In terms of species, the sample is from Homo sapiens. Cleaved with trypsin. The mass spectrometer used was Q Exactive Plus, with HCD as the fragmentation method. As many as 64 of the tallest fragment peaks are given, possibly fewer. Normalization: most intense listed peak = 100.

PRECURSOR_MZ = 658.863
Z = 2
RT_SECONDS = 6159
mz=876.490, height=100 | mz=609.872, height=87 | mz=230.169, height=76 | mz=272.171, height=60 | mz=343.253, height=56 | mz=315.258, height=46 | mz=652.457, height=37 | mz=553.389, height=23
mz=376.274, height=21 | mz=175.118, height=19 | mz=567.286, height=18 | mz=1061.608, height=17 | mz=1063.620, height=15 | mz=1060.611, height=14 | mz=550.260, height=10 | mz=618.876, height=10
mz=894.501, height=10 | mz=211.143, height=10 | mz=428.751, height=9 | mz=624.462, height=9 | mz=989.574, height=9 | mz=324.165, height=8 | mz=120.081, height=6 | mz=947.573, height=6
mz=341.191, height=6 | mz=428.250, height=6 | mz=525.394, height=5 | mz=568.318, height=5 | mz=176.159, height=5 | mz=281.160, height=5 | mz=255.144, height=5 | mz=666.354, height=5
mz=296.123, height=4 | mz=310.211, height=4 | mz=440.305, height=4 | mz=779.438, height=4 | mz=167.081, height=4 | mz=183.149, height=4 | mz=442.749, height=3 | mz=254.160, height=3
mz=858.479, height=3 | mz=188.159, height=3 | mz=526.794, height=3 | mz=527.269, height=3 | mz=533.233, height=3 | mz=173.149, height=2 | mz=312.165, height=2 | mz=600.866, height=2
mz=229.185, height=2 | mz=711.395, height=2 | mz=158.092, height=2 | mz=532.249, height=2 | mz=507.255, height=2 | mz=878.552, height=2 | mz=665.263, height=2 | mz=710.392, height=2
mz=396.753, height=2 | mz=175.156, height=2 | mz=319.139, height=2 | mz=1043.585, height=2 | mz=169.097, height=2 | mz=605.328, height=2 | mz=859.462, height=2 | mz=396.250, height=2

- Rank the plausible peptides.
  [+229.1629]-LPLVPES[+79.9663]PR
Reliability: 99%
Competing matches: none close

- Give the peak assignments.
  y1 = 175.118, y2 = 272.171, y5 = 665.263, b1 = 343.253, b2 = 440.305, b3 = 553.389, b4 = 652.457, b6 = 878.552, y1-NH3 = 158.092, y2-H2O = 254.160, y2-NH3 = 255.144, y3-H3PO4 = 341.191, y5-H3PO4 = 567.286, y6-H3PO4 = 666.354, y7-H3PO4 = 779.438, y8-H3PO4 = 876.490, b7-H3PO4 = 947.573, a1 = 315.258, a3 = 525.394, a4 = 624.462, precursor-H3PO4^2+ = 609.872, internal-PL-CO = 183.149, internal-PL = 211.143, internal-PLV = 310.211, cleaved tag = 230.169

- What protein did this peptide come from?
  Zinc finger C3HC-type protein 1 (ZC3HC1, Q86WB0), residues 315 to 323.

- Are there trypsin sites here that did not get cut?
  It has none.

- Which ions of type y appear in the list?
  y1, y2 and y5.